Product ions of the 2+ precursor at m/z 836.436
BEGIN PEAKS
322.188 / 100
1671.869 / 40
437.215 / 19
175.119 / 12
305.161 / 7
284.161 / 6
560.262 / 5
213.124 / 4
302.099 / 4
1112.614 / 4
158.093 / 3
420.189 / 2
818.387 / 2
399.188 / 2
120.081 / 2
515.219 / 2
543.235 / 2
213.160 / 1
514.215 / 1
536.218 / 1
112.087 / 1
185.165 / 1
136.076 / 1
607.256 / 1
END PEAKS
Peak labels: {"112.09": "immonium R-NH3", "158.09": "y1-NH3", "175.12": "y1", "185.17": "a2", "213.16": "b2", "543.24": "y4-NH3", "560.26": "y4", "1112.61": "b9", "1671.87": "p"}
Best hit: IVLRLEC[+57.0215]VEPNC[+71.0371]R
Reliability: tentative, 40%
Observed mass: 1670.857 Da

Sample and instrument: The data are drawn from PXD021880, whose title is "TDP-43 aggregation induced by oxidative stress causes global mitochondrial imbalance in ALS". Derived from Mus musculus. Proteolysis: trypsin. Instrument = Q Exactive HF. Multiply charged fragments may be listed at their singly charged m/z, since the data were charge-deconvoluted.